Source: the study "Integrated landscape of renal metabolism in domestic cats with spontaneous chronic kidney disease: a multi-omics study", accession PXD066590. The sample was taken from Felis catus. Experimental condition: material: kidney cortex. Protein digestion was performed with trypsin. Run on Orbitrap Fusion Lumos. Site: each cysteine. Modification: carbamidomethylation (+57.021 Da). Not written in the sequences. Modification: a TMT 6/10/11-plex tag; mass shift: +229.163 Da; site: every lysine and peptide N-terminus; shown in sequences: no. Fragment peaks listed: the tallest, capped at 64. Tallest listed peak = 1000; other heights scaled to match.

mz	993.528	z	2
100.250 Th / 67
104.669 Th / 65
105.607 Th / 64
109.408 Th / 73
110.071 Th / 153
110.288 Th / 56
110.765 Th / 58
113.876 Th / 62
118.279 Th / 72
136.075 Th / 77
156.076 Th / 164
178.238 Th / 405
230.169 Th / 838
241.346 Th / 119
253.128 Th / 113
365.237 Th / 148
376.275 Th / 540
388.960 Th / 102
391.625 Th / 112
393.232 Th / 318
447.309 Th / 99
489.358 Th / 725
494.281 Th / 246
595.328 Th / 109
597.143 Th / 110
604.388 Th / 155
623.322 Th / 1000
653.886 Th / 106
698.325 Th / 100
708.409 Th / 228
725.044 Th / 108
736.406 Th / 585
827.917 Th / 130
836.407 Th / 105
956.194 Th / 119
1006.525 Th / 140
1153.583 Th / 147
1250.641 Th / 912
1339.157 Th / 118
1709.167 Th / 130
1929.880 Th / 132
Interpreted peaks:
b3 623.322
y9 1250.641
tag ion 230.169
y2 489.358
b4 736.406
y1 376.275
b1 393.232
b2 494.281
a4 708.409
y3 604.388
a1 365.237
y8 1153.583
y7 1006.525
a3 595.328
immonium Y 136.075
Interpretation: YTELPFGSEEDLK
Est. probability: 0.99
PTMs: only the fixed ones
Formula: C85[13C]8H142N16[15N]2O29
Monoisotopic mass: 1985.0399 Da
Share of listed intensity explained: 68%
Bonds covered: 9 of 12
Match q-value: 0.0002
Protein: Cathepsin S (CTSS, A0ABI7ZVM4)
Protein positions: 239-251
Organism: Felis catus
Measured neutral mass: 1985.041 Da
Residues the ladder does not order: G7-E10